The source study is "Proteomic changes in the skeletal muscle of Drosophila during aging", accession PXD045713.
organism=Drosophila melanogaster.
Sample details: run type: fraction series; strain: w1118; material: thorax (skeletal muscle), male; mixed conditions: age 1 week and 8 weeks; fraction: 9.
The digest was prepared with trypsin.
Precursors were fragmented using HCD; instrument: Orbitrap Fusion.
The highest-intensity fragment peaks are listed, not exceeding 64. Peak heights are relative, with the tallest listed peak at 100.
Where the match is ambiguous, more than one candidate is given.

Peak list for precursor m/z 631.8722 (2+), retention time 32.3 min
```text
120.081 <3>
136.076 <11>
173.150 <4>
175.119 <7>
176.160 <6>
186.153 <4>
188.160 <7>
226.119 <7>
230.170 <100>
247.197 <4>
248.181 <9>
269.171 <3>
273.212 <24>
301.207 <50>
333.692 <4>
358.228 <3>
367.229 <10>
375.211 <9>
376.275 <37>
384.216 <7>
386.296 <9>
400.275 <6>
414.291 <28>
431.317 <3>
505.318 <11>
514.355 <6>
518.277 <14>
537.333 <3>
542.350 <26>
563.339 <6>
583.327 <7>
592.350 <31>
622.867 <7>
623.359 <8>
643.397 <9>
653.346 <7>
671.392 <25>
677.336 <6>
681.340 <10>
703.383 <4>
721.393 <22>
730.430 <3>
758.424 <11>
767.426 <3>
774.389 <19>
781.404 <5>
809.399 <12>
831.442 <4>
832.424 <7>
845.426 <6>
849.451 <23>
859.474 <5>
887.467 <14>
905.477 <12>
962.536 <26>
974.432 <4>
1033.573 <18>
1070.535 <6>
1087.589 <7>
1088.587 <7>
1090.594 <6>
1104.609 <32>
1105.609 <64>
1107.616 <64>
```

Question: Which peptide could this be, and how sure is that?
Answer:
  [+229.1629]-ALQESEK[+229.1629] - high, 99%

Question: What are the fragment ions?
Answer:
230.170 → tag ion
273.212 → a1
301.207 → b1
376.275 → y1
386.296 → a2
414.291 → b2
505.318 → y2
514.355 → a3
542.350 → b3
592.350 → y3
622.867 → precursor-H2O++
623.359 → precursor-NH3++
643.397 → a4
671.392 → b4
703.383 → y4-H2O
721.393 → y4
730.430 → a5
758.424 → b5
831.442 → y5-H2O
832.424 → y5-NH3
849.451 → y5
859.474 → a6
887.467 → b6
962.536 → y6

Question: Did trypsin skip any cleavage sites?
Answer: Missed cleavages: none.